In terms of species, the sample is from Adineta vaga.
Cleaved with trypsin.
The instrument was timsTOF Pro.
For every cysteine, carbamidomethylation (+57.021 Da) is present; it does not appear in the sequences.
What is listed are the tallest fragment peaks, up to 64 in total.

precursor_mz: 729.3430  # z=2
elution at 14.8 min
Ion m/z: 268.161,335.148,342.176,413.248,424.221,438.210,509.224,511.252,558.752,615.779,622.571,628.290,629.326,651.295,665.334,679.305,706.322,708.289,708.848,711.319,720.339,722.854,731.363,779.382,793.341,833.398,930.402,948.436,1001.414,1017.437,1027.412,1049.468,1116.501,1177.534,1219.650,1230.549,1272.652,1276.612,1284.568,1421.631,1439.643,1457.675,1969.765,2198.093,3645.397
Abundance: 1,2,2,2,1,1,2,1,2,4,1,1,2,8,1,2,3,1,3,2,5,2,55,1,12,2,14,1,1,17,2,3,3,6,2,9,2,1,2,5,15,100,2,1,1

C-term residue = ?
The residue is arginine (R).

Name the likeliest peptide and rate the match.
  GVANVSHNCALCR - 0.99

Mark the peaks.
mz,ion
335.15,y2
342.18,b4
424.22,b5-NH3
438.21,int(NVSH)
509.22,y8^2
511.25,b6-NH3
558.75,y9^2
615.78,y10^2
651.30,y11^2
665.33,b7
679.31,y5
720.34,parent-H2O^2
779.38,b8
793.34,y6
930.40,y7
1017.44,y8
1116.50,y9
1230.55,y10
1284.57,y11-NH3
1457.68,parent

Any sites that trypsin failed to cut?
No missed sites.

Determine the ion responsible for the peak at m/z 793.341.
The m/z 793.341 peak is y6, meaning the last 6 residues (NCALCR), charge 1+.

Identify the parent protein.
E3 ubiquitin-protein ligase (EDS130_LOCUS3110, A0A813QI21, Adineta ricciae), residues 37 to 49; number of other genes with the same peptide: 1.

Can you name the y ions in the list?
y2, y5, y6, y7, y8, y9, y10 and y11.